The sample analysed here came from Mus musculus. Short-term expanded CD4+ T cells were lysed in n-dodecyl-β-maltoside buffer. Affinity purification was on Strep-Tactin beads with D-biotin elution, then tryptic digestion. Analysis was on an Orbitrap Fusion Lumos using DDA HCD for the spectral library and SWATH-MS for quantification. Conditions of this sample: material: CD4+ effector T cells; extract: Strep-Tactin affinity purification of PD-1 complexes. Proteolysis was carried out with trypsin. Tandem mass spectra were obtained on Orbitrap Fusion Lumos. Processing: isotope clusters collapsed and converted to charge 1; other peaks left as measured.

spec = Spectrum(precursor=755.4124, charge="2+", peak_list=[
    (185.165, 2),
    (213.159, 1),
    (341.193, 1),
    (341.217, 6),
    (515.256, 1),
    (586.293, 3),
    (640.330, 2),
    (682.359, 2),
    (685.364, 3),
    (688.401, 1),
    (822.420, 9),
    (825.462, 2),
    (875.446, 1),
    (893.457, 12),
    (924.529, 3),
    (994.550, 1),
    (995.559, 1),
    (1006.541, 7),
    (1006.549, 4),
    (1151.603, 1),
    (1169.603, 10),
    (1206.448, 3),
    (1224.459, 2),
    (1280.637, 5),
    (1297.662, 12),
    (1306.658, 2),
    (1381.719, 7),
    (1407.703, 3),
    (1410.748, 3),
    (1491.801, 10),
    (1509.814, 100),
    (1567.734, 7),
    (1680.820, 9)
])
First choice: VIQYLAHVASSH(cam)K (0.90)
Elemental formula: C68H108N20O19
Error: +0.2 ppm
Share of listed intensity explained: 79%
Backbone bonds with an ion: 11 of 12
Stretches of unproven order: none
Peak assignments:
185.17: a2
213.16: b2
341.19: y2
341.22: b3
515.26: y4
586.29: y5
640.33: y11-H2O 2+
682.36: b12 2+
685.36: y6
688.40: b6
822.42: y7
825.46: b7
875.45: y8-H2O
893.46: y8
924.53: b8
995.56: b9
1006.54: y9
1169.60: y10
1280.64: y11-NH3
1297.66: y11
1410.75: y12
1509.81: parent